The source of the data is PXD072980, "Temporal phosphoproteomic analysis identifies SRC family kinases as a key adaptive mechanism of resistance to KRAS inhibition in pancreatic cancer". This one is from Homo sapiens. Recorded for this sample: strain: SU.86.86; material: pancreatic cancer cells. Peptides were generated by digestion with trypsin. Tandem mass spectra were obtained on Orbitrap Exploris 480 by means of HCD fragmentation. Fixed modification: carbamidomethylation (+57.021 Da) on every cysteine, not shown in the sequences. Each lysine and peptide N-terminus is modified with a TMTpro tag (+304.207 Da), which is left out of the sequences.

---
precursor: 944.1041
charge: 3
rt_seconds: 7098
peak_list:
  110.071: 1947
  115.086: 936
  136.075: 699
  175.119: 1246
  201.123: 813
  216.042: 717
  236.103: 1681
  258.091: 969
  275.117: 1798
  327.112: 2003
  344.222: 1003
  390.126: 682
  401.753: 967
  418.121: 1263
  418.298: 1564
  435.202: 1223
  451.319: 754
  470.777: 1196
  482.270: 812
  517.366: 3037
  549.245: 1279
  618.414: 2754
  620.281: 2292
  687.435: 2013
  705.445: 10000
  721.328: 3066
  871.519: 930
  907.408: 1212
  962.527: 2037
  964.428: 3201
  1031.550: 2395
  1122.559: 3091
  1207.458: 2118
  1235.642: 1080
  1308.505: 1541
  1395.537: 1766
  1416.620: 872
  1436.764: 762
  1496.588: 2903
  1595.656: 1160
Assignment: LVTSPCCIVTSTY(ph)GWTANMER
Match confidence: confident, 99%
PTMs: phosphorylation on Y13
Formula: C112[13C]7H190N29[15N]2O40PS3
Protein's organism: Homo sapiens
Observed mass: 2829.290 Da
Assigned peaks: {"175.12": "y1", "435.20": "y3", "549.25": "y4", "620.28": "y5", "721.33": "y6", "907.41": "y7", "964.43": "y8", "1207.46": "y9", "1308.51": "y10", "1395.54": "y11", "1496.59": "y12", "1595.66": "y13", "418.30": "b1", "517.37": "b2", "618.41": "b3", "705.45": "b4", "962.53": "b6", "1122.56": "b7", "1235.64": "b8", "687.44": "b4-H2O", "201.12": "int VT", "258.09": "int PC", "418.12": "int PCC", "136.08": "imm(Y)", "216.04": "imm(Y(ph))"}